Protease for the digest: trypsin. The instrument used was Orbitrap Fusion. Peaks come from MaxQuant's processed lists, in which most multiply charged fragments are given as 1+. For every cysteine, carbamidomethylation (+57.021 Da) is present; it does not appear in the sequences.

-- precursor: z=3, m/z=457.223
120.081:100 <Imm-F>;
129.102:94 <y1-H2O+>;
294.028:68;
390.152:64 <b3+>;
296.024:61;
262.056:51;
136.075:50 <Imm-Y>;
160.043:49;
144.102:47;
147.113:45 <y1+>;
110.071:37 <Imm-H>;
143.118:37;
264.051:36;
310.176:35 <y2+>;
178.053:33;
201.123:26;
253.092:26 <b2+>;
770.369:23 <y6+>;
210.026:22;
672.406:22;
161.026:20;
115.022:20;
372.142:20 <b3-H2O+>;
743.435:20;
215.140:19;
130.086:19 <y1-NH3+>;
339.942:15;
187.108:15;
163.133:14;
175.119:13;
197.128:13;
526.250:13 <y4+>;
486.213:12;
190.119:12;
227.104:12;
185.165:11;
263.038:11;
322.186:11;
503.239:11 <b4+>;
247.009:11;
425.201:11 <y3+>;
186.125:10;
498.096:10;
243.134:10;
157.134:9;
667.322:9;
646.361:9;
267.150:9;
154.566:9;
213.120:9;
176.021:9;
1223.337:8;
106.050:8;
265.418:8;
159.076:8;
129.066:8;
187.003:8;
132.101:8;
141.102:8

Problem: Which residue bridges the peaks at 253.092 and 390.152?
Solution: Gap: 137.060 | Match: histidine (H) | Residue mass: 137.059

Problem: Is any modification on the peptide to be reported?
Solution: Modifications to report: none.

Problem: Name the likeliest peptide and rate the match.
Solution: {"DHHLPPFTDYK": "99%"}

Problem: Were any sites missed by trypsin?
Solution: No missed sites.

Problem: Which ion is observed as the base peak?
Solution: m/z 120.081 is identified as Imm-F, representing the immonium ion of phenylalanine.

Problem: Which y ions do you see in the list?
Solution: y1, y2, y3, y4 and y6.

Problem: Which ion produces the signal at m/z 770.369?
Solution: m/z 770.369: y6+, the last 6 residues (PFTDYK), charge 1+.